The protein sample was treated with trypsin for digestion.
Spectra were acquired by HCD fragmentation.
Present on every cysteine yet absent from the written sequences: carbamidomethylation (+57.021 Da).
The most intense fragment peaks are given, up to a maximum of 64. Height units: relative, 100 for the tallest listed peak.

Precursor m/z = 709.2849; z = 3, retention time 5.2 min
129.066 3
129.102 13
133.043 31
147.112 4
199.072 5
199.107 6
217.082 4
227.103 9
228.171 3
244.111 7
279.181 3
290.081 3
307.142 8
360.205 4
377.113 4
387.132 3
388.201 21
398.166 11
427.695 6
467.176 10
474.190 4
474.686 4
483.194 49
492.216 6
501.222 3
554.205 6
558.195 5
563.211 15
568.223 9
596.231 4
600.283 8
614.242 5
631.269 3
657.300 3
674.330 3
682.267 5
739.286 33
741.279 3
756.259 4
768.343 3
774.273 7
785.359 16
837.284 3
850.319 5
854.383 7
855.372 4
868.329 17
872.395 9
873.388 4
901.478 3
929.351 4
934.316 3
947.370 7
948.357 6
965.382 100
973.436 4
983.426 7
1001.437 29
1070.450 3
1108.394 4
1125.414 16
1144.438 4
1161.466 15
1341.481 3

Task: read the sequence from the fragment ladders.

Precursor at m/z 709.2849 and 3+, hence neutral mass 2124.833 Da.

y series, read from the C-terminus, beginning at water plus a proton (19.018):
y1 147.112: +128.094 = K
y2 307.142: +160.030 = C(+57.02)
y3 467.176: +160.034 = C(+57.02)
y4 568.223: +101.047 = T
y5 682.267: +114.044 = N
y6 739.286: +57.019 = G
y7 868.329: +129.043 = E
y8 965.382: +97.053 = P
y9 1125.414: +160.032 = C(+57.02)
y11 1341.481: +216.067 = a gap that could be D + T, or E + S
Remainder from the last y ion to MH+: 784.36 = a gap (residues unknown)

In the b series, reading runs from the N-terminus and begins at a proton (1.007):
b2 228.171: +227.164 = a gap that could be K + V
b3 388.201: +160.030 = C(+57.02)
b5 600.283: +212.082 = a gap that could be D + P
b6 657.300: +57.017 = G
b7 785.359: +128.059 = Q
b8 872.395: +87.036 = S
b9 1001.437: +129.042 = E
b10 1161.466: +160.029 = C(+57.02)

These steps get as far as {227.164}C{212.082}GQSECPEGNTCCK, leaving the gaps open.

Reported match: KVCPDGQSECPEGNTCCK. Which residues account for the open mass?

227.164 = KV (calculated 227.163)
212.082 = PD (calculated 212.080)
Whole peptide: calculated 2124.833 Da, measured 2124.833.

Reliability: high, 99%
Fragment ions: 129.102 (y1-H2O), 133.043 (Imm-C(cam)), 147.112 (y1), 199.072 (internal SE-H2O), 199.107 (internal PE-CO), 217.082 (internal SE), 227.103 (internal PE), 228.171 (b2), 290.081 (internal EC), 307.142 (y2), 360.205 (a3), 377.113 (internal SEC), 387.132 (internal ECP), 388.201 (b3), 398.166 (internal PDGQ), 427.695 (b8-H2O^2), 467.176 (y3), 474.190 (y8-H2O^2), 474.686 (y8-NH3^2), 483.194 (y8^2), 492.216 (b9-H2O^2), 501.222 (b9^2), 554.205 (y9-H2O^2), 563.211 (y9^2), 568.223 (y4), 600.283 (b5), 614.242 (internal PDGQSE), 657.300 (b6), 682.267 (y5), 739.286 (y6), 768.343 (b7-NH3), 785.359 (b7), 850.319 (y7-H2O), 854.383 (b8-H2O), 855.372 (b8-NH3), 868.329 (y7), 872.395 (b8), 947.370 (y8-H2O), 948.357 (y8-NH3), 965.382 (y8), 973.436 (a9), 983.426 (b9-H2O), 1001.437 (b9), 1108.394 (y9-NH3), 1125.414 (y9), 1144.438 (b10-NH3), 1161.466 (b10), 1341.481 (y11)